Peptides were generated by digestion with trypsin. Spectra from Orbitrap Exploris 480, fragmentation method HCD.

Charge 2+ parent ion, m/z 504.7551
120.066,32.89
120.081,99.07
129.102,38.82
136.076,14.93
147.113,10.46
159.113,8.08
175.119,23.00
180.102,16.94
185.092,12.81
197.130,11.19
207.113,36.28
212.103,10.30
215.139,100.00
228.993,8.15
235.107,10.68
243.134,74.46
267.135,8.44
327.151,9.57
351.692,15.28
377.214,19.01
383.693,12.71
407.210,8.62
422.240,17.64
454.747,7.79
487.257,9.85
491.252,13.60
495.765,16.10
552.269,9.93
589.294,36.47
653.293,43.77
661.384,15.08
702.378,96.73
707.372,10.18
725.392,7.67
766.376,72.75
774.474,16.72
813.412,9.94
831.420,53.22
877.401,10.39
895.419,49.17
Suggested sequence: IELM[Oxidation]ETTR (firm, 99%)
Modified residues: oxidation on M4 | Chemical formula: C41H73N11O16S | Calculated monoisotopic mass: 1007.4957 Da | Mass error: -0.1 ppm | Share of listed intensity explained: 57% | Bond coverage: 5 of 7 | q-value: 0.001 | Measured neutral mass: 1007.496 Da | Order not fixed by the main ion series: M4-E5
Peak annotations: a2 = 215.14, y6-CH4SO = 702.38, b2 = 243.13, y6 = 766.38, y7-CH4SO = 831.42, y7 = 895.42, y5 = 653.29, y5-CH4SO = 589.29, y1 = 175.12, y3 = 377.21, y6-CH4SO++ = 351.69, y6++ = 383.69, y7-H2O = 877.40, y5++ = 327.15